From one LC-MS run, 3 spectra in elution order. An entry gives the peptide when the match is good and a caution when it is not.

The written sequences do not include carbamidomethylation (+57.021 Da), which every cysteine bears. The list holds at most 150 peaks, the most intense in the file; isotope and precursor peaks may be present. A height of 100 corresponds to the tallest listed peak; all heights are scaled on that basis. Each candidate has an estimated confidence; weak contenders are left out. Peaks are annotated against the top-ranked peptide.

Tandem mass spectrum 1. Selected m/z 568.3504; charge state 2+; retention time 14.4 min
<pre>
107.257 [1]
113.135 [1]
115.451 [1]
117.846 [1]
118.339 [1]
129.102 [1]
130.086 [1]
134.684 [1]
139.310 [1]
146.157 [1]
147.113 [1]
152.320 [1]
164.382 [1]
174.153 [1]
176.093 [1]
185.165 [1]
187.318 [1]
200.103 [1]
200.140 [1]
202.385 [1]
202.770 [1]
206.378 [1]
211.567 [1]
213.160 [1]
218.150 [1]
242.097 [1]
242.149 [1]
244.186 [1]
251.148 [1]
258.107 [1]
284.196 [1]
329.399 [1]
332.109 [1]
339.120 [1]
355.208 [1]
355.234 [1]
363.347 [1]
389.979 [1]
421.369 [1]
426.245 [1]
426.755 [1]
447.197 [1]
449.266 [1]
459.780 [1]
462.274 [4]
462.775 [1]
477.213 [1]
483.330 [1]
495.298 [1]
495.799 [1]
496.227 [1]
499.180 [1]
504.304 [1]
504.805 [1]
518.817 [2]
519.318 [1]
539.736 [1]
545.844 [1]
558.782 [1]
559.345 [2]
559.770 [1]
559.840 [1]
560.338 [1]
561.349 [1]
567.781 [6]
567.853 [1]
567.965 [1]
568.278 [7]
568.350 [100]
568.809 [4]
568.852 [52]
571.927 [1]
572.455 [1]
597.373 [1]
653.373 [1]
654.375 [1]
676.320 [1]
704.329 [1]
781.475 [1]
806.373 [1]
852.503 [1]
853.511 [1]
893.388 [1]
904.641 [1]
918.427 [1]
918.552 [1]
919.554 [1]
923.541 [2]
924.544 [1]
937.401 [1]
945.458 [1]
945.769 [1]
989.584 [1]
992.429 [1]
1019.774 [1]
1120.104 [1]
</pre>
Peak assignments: 147.113 y1 +K, 218.150 y2 +A, 355.208 y3 +H, 426.245 y4 +A, 653.373 y6 +NI, 781.475 y7 +K, 852.503 y8 +A, 426.755 y8++, 923.541 y9 +A, 462.274 y9++, 518.817 y10++ +L, 213.160 b2 +VL, 284.196 b3 +A, 355.234 b4 +A, 483.330 b5 +K, 597.373 b6 +N, 918.552 b9 +IAH, 459.780 b9++, 989.584 b10 +A, 495.298 b10++, 129.102 y1-H2O, 130.086 y1-NH3, 200.140 y2-H2O, 185.165 a2, 559.345 p-H2O++, 559.840 p-NH3++, 568.350 p++, 462.775 y9++ isotope, 495.799 b10++ isotope, 519.318 y10++ isotope, 560.338 p-NH3++ isotope, 568.852 p++ isotope, 654.375 y6 isotope, 853.511 y8 isotope, 919.554 b9 isotope, 924.544 y9 isotope
Likeliest peptide: VLAAKNIAHAK
Posterior probability: 0.99
Mods: none | Share of listed intensity explained: 86% | Cleavages seen: 10 of 10 | Precursor neutral mass: 1134.686 Da

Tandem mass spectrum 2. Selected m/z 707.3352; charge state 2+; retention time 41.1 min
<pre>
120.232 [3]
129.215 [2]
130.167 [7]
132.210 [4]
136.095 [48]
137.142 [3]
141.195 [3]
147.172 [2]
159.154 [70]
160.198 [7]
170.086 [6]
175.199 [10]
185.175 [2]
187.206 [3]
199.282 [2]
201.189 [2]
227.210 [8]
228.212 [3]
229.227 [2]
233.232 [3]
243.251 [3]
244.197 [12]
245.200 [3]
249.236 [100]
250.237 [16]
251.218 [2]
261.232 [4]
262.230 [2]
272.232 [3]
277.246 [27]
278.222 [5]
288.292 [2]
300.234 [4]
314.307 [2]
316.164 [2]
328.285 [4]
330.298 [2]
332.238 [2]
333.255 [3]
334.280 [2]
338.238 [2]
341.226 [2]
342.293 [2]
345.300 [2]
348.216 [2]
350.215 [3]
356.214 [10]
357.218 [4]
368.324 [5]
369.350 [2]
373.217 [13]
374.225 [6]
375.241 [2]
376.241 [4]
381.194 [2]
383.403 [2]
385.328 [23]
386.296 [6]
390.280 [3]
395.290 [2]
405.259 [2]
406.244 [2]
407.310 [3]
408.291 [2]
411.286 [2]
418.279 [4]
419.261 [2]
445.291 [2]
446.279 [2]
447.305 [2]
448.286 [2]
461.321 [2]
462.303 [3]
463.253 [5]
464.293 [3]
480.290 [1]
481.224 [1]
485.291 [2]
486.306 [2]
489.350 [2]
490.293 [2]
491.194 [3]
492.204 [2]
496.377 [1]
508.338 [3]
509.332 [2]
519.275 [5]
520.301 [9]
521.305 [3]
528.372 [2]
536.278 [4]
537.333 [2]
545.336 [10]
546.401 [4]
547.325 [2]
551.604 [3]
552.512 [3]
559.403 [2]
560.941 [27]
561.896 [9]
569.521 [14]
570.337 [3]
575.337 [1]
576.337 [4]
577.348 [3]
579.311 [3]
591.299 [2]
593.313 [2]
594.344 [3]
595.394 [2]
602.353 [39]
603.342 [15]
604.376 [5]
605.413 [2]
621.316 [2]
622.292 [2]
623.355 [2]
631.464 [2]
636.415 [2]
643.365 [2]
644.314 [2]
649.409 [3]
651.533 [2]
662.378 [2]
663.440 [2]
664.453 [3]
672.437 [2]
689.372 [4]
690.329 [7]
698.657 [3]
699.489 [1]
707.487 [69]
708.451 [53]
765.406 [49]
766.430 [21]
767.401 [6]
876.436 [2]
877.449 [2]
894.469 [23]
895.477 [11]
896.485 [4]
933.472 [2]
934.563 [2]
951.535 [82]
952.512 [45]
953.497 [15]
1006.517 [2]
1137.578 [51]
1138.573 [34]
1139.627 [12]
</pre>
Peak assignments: no assignments
Likeliest peptide: YIWGEYGCPLR
Posterior probability: 0.60
Precursor neutral mass: 1412.656 Da

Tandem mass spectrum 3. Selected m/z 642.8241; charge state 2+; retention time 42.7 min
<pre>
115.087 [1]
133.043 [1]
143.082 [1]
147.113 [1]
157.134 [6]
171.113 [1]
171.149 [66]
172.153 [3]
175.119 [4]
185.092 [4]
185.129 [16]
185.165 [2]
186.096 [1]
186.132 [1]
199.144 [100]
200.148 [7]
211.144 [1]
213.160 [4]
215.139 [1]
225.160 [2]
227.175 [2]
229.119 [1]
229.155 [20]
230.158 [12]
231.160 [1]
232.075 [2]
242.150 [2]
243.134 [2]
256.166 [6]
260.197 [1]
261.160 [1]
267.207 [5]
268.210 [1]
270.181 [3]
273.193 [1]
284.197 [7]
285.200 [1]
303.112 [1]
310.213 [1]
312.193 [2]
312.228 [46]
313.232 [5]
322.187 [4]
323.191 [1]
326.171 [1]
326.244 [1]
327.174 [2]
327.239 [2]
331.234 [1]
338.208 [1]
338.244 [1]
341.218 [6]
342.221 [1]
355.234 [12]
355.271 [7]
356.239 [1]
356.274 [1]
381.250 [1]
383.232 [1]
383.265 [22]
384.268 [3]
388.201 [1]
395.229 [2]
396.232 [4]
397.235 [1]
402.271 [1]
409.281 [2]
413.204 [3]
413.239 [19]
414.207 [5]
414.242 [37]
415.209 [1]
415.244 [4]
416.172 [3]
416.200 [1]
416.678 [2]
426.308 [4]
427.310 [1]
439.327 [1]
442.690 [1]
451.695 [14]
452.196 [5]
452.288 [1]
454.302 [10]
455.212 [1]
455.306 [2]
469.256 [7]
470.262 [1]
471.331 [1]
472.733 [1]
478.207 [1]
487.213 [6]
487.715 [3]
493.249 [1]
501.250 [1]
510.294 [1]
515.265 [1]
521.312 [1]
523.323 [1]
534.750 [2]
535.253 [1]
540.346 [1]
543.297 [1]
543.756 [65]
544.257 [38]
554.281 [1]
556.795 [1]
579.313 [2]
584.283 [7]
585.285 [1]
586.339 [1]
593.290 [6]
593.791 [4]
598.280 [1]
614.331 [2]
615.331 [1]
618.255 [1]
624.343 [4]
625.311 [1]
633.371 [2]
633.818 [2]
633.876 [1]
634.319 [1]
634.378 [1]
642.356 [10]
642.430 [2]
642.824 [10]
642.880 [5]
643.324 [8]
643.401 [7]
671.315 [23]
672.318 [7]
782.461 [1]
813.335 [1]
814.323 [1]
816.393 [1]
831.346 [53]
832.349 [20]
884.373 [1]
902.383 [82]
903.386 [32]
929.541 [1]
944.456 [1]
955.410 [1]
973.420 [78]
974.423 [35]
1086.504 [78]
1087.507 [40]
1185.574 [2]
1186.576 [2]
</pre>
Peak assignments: 175.119 y1 +R, 322.187 y2 +F, 469.256 y3 +F, 584.283 y4 +D, 671.315 y5 +S, 831.346 y6 +C, 416.172 y6++, 902.383 y7 +A, 451.695 y7++, 973.420 y8 +A, 487.213 y8++, 1086.504 y9 +L, 543.756 y9++, 1185.574 y10 +V, 593.290 y10++, 199.144 b2 +VV, 312.228 b3 +L, 383.265 b4 +A, 454.302 b5 +A, 614.331 b6 +C, 816.393 b8 +SD, 813.335 y6-H2O, 814.323 y6-NH3, 884.373 y7-H2O, 442.690 y7-H2O++, 955.410 y8-H2O, 478.207 y8-H2O++, 534.750 y9-H2O++, 171.149 a2, 355.271 a4, 426.308 a5, 586.339 a6, 633.818 p-H2O++, 642.824 p++, 115.087 internal-AA-CO, 143.082 internal-AA, 157.134 internal-LA-CO, 185.129 internal-LA, 185.165 internal-VL-CO, 213.160 internal-VL, 232.075 internal-AC, 256.166 internal-LAA, 284.197 internal-VLA, 303.112 internal-AAC, 355.234 internal-VLAA, 133.043 imm(C(cam)), 172.153 a2 isotope, 186.132 internal-LA isotope, 200.148 b2 isotope, 285.200 internal-VLA isotope, 313.232 b3 isotope, 323.191 y2 isotope, 356.239 internal-VLAA isotope, 356.274 a4 isotope, 384.268 b4 isotope, 427.310 a5 isotope, 452.196 y7++ isotope, 455.306 b5 isotope, 470.262 y3 isotope, 487.715 y8++ isotope, 535.253 y9-H2O++ isotope, 544.257 y9++ isotope, 585.285 y4 isotope, 593.791 y10++ isotope, 615.331 b6 isotope, 634.319 p-H2O++ isotope, 643.324 p++ isotope, 672.318 y5 isotope, 832.349 y6 isotope, 903.386 y7 isotope, 974.423 y8 isotope, 1087.507 y9 isotope, 1186.576 y10 isotope
Likeliest peptide: VVLAACSDFFR
Posterior probability: 0.99
Mods: only the fixed ones | Share of listed intensity explained: 82% | Cleavages seen: 10 of 10 | Precursor neutral mass: 1283.634 Da

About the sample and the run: Conditions of this sample: run type: standard. Frag. method: HCD. Sample: chemically synthesised peptides.